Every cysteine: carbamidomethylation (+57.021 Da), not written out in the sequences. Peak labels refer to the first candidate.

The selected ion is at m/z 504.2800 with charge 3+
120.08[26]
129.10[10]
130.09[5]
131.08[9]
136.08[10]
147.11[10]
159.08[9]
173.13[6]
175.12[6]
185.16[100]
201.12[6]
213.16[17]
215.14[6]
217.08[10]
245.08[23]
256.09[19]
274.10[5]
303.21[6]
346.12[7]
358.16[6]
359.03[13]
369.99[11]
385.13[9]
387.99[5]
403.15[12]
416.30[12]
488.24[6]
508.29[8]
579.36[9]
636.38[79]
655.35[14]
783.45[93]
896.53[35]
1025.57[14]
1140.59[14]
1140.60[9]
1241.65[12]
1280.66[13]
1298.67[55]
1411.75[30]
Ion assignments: a2+ = 185.16, y6+ = 783.45, y5+ = 636.38, y11+ = 1298.67, y7+ = 896.53, y12+ = 1411.75, immonium F = 120.08, internal DE = 245.08, internal GTD-H2O = 256.09, b2+ = 213.16, y8+ = 1025.57, y11-H2O+ = 1280.66, y3+ = 416.30, internal GTDE = 403.15, y10+ = 1241.65, y1-H2O+ = 129.10, y1+ = 147.11, internal TD = 217.08, immonium Y = 136.08, y4+ = 579.36, internal GT-CO = 131.08, internal GT = 159.08, y9+ = 1140.60, internal TDE = 346.12, y2+ = 303.21, internal DEL = 358.16, y1-NH3+ = 130.09, internal GTD = 274.10
Top candidate: VLGTDELFGYLRK
Est. probability: 99%
PTMs: none
Mass error: -0.6 ppm
Neutral mass: 1509.818 Da

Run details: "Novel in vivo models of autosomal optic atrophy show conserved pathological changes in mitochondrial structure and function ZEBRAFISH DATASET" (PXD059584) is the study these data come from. Sample origin: Danio rerio. Recorded for this sample: material: larval heads. The digest was prepared with trypsin. The measurements were made on Q Exactive. Processing: isotope clusters collapsed and converted to charge 1; other peaks left as measured.